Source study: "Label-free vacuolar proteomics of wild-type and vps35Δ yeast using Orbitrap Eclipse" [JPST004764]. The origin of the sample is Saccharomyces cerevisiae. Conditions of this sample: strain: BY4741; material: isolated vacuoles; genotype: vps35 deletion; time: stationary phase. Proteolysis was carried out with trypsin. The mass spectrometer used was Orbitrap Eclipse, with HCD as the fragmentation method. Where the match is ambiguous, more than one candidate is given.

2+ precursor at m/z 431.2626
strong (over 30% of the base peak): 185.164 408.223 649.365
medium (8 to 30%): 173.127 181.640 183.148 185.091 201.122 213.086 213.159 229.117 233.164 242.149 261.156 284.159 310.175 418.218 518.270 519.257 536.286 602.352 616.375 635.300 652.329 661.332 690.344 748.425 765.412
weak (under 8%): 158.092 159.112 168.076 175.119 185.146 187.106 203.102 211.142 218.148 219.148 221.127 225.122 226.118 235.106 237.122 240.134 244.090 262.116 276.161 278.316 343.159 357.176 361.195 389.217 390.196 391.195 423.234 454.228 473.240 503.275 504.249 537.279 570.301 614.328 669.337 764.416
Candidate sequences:
* LVLQFNK [confident, 99%]
Modified residues: none
Formula: C41H68N10O10
Theoretical neutral mass: 860.5120 Da
Error: -1.6 ppm
Ion assignments: a2 at 185.16 | b2 at 213.16 | LQ internal at 242.15 | y2 at 261.16 | FN internal at 262.12 | LQF internal at 389.22 | y3-NH3 at 391.20 | y3 at 408.22 | y4-H2O at 518.27 | y4-NH3 at 519.26 | y4 at 536.29 | y5 at 649.37 | y6 at 748.43